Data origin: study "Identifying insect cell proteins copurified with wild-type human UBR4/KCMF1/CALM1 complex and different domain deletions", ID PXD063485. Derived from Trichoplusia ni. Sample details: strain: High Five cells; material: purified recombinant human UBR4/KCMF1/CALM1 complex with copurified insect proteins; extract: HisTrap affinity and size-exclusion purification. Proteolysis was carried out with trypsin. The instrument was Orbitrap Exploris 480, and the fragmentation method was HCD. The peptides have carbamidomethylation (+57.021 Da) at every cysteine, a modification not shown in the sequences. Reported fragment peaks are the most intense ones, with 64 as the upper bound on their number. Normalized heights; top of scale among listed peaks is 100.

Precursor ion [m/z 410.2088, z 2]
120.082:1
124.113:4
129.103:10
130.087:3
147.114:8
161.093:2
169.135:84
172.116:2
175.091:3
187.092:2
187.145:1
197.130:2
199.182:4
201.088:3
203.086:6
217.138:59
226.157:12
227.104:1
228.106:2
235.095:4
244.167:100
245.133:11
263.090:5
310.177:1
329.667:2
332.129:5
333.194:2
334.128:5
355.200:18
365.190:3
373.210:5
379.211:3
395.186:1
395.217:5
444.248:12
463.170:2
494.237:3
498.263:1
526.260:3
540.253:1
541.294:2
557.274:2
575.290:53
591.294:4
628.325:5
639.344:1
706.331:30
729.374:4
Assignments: y2+ = 244.167, a2+ = 217.138, y5+ = 575.290, y6+ = 706.331, y3-H2O+ = 355.200, y2-H2O+ = 226.157, y4+ = 444.248, b2+ = 245.133, y1-H2O+ = 129.103, y1+ = 147.114, int. MA = 203.086, int. MAE = 332.129, int. MM = 263.090, y3+ = 373.210, int. MMA = 334.128, int. MM-CO = 235.095, int. MA-CO = 175.091, y1-NH3+ = 130.087, int. AE = 201.088, int. MMAE = 463.170, y5-H2O+ = 557.274, int. EP = 227.104
First choice: LMMAEPK
Conf.: firm
PTMs: none
Molecular formula: C35H62N8O10S2
Theoretical neutral mass: 818.4030 Da
Intensity explained: 71%
Backbone bonds with an ion: 6 of 6
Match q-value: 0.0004
Protein match: Small ribosomal subunit protein mS31 (LOC113501796, A0A7E5WDV3)
Species: Trichoplusia ni
Observed mass: 818.403 Da